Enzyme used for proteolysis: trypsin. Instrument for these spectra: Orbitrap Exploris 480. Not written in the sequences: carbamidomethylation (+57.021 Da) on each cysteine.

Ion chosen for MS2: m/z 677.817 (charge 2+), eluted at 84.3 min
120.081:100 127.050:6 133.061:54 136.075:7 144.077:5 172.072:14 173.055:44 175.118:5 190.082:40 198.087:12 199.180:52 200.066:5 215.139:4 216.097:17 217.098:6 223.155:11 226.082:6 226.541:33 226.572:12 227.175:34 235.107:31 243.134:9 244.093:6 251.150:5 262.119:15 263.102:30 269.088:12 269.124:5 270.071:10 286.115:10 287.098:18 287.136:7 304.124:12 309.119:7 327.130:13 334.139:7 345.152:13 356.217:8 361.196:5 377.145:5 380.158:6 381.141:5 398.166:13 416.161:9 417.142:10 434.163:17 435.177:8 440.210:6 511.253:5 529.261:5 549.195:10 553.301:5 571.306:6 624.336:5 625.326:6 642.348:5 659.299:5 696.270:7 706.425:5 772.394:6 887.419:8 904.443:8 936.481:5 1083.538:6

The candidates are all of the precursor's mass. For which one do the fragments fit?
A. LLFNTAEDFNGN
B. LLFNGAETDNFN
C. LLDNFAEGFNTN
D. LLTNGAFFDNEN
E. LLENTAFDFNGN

E
The number of matched b and y ions is 5 for A, 2 for B, 2 for C, 2 for D and 8 for E.

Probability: 99%
Annotation:
* 133.061 = y1
* 190.082 = y2
* 304.124 = y3
* 227.175 = b2
* 356.217 = b3
* 571.306 = b5
* 642.348 = b6
* 904.443 = b8
* 172.072 = y2-H2O
* 173.055 = y2-NH3
* 286.115 = y3-H2O
* 287.098 = y3-NH3
* 434.163 = y4-NH3
* 549.195 = y5-NH3
* 553.301 = b5-H2O
* 624.336 = b6-H2O
* 772.394 = b7-NH3
* 887.419 = b8-NH3
* 199.180 = a2
* 198.087 = NT-H2O internal
* 215.139 = LE-CO internal
* 216.097 = NT internal
* 226.082 = EN-H2O internal
* 235.107 = FD-CO internal
* 243.134 = LE internal
* 244.093 = EN internal
* 262.119 = FN internal
* 263.102 = FD internal
* 269.124 = NTA-H2O internal
* 287.136 = NTA internal
* 334.139 = AFD internal
* 377.145 = DFN internal
* 120.081 = F immonium